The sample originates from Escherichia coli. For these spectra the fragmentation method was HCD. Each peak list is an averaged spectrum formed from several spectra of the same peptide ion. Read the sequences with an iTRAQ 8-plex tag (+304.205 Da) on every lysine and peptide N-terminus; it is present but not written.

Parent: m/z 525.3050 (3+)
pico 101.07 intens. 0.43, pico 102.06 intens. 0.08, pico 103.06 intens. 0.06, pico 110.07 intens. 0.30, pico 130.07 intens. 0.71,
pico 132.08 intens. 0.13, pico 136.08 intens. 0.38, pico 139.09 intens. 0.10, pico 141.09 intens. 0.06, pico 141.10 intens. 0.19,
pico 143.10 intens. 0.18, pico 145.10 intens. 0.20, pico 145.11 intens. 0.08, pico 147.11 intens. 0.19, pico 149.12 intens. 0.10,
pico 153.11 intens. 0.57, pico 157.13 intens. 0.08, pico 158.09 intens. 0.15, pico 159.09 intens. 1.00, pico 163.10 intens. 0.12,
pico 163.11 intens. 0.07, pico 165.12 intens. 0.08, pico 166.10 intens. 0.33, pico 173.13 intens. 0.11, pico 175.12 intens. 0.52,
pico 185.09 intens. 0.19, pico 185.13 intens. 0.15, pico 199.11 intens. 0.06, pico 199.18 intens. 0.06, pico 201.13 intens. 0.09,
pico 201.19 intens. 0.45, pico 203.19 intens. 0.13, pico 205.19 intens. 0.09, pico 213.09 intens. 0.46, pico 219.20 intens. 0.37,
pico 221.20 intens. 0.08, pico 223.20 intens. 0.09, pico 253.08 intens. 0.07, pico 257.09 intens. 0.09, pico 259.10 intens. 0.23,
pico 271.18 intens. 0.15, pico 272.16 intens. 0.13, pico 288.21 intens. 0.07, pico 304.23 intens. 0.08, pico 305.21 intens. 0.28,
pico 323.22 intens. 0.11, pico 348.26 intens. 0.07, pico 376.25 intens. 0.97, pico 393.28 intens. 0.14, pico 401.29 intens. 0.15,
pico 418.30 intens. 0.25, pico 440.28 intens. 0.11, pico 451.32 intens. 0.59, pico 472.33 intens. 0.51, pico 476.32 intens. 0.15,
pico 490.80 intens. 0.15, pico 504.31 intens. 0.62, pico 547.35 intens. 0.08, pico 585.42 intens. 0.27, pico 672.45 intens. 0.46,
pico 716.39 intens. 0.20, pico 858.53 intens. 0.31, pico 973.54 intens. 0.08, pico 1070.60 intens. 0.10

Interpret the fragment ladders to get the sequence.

Charge 3+ and m/z 525.3050 put the neutral mass of the precursor at 1572.893 Da.

y series read C-terminus first; origin at water plus a proton (19.018):
y1 175.12: +156.10 = R
y2 288.21: +113.09 = L/I
y3 401.29: +113.08 = L/I
y4 472.33: +71.04 = A
y5 585.42: +113.09 = L/I
y6 672.45: +87.03 = S
y7 858.53: +186.08 = W
y8 973.54: +115.01 = D
y9 1070.60: +97.06 = P
Beyond the last y ion, up to the whole peptide (MH+): 503.30 = a gap, perhaps A + Q, after taking off the terminal +304.21

b ladder from the N-terminus, baseline proton = 1.007:
b1 376.25: +375.24 = A with the terminal +304.21
b2 504.31: +128.06 = Q
b4 716.39: +212.08 = a gap, perhaps D + P

Peptide: AQPDWSIALLR | calculated mass: 1572.893 Da. The ladders do not distinguish L from I.

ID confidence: 0.99
Ions assigned: Imm-W (159.09) | b1 (376.25) | b2 (504.31) | y1 (175.12) | y4 (472.33) | y6 (672.45) | Imm-Q (101.07) | y7 (858.53) | whole tag (305.21) | y5 (585.42) | b4 (716.39) | y2-NH3 (271.18) | y1-NH3 (158.09) | a2 (476.32) | y3 (401.29) | int SIA (272.16) | y9 (1070.60) | y8 (973.54) | a1 (348.26) | y2 (288.21)